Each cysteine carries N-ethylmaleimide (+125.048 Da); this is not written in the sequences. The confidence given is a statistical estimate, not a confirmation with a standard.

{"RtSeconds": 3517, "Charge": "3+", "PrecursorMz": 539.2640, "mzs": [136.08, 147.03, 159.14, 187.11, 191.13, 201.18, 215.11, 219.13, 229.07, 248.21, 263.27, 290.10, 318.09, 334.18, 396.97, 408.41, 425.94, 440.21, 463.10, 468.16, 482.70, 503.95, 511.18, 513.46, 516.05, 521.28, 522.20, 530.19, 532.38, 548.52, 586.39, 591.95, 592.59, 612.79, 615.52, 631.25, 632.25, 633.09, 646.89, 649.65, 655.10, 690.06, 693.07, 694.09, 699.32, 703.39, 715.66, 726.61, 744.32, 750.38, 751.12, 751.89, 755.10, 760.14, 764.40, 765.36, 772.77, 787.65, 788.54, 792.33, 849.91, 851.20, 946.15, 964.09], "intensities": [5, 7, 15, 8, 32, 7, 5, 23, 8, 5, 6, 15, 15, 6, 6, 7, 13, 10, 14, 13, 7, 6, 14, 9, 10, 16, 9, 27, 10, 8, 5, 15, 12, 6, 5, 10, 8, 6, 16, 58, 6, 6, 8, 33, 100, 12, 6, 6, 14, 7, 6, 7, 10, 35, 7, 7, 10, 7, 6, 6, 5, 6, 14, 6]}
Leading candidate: AFVDSCLQLHETK, probability 0.99
Modified residues: only the fixed ones
Chemical formula: C71H110N18O23S
Monoisotopic mass: 1614.7712 Da
Error: -0.6 ppm
Explained intensity: 37%
Cleavages seen: 6 of 12
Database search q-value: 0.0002
From protein: Long-chain specific acyl-CoA dehydrogenase, mitochondrial (Acadl, P51174)
Species: Mus musculus
Fragment annotation: 147.03 = y1, 248.21 = y2, 592.59 = y9++, 649.65 = y10++, 699.32 = y11++, 772.77 = y12++, 219.13 = b2, 318.09 = b3, 425.94 = y7-H2O++, 201.18 = b2-H2O, 191.13 = a2, 290.10 = a3

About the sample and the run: Protease: trypsin. Spectra were acquired by HCD fragmentation; the instrument was Orbitrap Fusion Lumos. Fragments were measured at unit resolution, so match them within 0.5 m/z.